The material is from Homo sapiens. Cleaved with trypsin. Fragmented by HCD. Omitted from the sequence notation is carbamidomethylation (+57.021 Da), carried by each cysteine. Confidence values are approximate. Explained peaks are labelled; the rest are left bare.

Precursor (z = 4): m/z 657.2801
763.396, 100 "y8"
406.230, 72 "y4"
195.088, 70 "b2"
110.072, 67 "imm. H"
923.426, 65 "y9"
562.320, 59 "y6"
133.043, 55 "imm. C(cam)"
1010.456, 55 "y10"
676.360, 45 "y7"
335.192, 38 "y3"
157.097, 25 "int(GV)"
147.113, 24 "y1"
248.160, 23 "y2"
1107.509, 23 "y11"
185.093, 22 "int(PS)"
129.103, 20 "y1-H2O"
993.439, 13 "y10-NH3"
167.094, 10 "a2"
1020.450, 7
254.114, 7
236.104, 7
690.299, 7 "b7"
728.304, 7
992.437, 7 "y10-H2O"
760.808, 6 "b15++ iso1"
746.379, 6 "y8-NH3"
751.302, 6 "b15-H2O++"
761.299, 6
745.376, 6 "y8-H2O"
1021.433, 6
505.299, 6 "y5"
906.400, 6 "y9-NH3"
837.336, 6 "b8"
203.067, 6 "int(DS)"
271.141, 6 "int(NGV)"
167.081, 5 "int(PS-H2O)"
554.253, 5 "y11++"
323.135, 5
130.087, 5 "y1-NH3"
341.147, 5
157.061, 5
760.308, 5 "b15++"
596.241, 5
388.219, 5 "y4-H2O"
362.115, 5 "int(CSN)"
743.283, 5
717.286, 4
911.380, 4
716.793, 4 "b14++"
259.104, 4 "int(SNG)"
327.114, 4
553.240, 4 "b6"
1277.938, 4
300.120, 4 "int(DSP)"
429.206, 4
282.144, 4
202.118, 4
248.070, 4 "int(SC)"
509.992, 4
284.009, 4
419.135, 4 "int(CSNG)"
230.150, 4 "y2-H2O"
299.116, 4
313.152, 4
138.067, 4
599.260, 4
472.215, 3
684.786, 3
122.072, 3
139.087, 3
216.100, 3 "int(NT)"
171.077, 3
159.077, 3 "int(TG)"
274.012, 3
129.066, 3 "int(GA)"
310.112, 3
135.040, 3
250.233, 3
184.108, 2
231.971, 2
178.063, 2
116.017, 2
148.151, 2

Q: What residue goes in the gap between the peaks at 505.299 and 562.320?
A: A residue mass of 57.021, that of glycine (G), matches the observed gap of 57.021.

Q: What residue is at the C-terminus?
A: K = lysine.

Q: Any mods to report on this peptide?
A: Yes. Mods: oxidation on M8.

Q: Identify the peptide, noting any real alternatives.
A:
1) HGPSSSHM[Oxidation]HNTGADSPSCSNGVASTK [99%]

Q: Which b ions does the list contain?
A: b2, b6, b7, b8, b14 and b15.